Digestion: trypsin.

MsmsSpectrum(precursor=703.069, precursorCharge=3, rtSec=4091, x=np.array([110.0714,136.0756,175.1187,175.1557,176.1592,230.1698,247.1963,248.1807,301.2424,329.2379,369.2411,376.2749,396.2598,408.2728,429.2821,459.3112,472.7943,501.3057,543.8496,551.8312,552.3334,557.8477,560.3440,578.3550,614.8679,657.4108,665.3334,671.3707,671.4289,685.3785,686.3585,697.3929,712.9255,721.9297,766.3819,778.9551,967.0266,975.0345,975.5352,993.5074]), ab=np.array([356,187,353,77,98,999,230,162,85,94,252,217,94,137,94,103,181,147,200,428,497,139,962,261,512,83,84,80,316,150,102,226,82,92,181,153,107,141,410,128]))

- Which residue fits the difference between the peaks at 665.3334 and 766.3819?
  Taking the difference yields 101.0485, in agreement with threonine (T), residue mass 101.0477.

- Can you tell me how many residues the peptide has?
  A total of 14 residues.

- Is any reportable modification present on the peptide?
  Yes, it carries a TMT 6/10/11-plex tag on the N-terminus, a TMT 6/10/11-plex tag on K2 and deamidation on Q4.

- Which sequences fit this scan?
  [+229.1629]-VK[+229.1629]EQ[+0.9840]GLNITNVYNR [near certain, 99%]

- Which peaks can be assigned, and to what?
  imm(Y) = 136.08; y1 = 175.12; tag ion = 230.17; a1 = 301.24; b1 = 329.24; b3²⁺ = 408.27; b4²⁺ = 472.79; b5²⁺ = 501.31; b6²⁺ = 557.85; b7²⁺ = 614.87; y5 = 665.33; parent-NH3³⁺ = 697.39; b9-H2O²⁺ = 712.93; b9²⁺ = 721.93; y6 = 766.38; b10²⁺ = 778.96; y8 = 993.51

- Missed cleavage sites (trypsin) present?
  Number missed: 1, directly after K2.